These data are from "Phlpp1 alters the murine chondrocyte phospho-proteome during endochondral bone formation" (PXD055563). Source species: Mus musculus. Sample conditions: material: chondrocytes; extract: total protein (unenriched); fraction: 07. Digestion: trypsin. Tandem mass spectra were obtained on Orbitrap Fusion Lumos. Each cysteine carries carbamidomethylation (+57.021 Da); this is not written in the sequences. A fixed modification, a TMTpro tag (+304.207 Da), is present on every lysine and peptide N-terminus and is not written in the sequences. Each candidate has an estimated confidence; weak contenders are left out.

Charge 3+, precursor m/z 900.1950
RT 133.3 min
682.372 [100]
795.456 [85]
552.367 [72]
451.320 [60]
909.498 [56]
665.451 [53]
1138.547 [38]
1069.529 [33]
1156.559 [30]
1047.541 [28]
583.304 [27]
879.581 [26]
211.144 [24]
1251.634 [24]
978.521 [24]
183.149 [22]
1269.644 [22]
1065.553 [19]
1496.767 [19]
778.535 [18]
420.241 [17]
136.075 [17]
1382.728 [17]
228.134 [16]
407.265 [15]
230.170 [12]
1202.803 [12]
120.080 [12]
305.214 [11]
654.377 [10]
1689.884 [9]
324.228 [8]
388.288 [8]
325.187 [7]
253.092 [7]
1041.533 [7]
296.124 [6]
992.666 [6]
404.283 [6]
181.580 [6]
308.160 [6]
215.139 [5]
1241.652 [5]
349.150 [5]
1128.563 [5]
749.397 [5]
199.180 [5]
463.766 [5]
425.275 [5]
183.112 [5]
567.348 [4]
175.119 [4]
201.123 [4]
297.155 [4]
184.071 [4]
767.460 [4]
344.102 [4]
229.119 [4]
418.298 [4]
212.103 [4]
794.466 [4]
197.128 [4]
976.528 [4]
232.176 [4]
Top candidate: DYVLNCSILNPLLTLLTK
Confidence: 99%
PTMs: only the fixed ones | Precursor error: -0.2 ppm | Explained intensity: 81% | Bonds covered: 16 of 17 | From protein: Importin subunit alpha-7 (Kpna6, O35345) | Precursor neutral mass: 2697.563 Da | Residues the ladder does not order: P11-L12
Ions assigned:
m/z 682.372: b3
m/z 795.456: b4
m/z 552.367: y2
m/z 451.320: y1
m/z 909.498: b5
m/z 665.451: y3
m/z 1138.547: b7-H2O
m/z 1069.529: b6
m/z 1156.559: b7
m/z 583.304: b2
m/z 879.581: y5
m/z 211.144: PL internal
m/z 1251.634: b8-H2O
m/z 183.149: PL-CO internal
m/z 1269.644: b8
m/z 1496.767: b10
m/z 778.535: y4
m/z 420.241: b1
m/z 136.075: immonium Y
m/z 1382.728: b9
m/z 228.134: LN internal
m/z 1202.803: y8
m/z 305.214: tag ion
m/z 654.377: a3
m/z 1689.884: b12-NH3
m/z 324.228: y3-H2O²⁺
m/z 325.187: LNP internal
m/z 1041.533: a6
m/z 992.666: y6
m/z 215.139: LT internal
m/z 1241.652: a8
m/z 1128.563: a7
m/z 425.275: PLLT internal
m/z 183.112: SI-H2O internal
m/z 201.123: SI internal
m/z 767.460: a4
m/z 212.103: NP internal
m/z 197.128: LT-H2O internal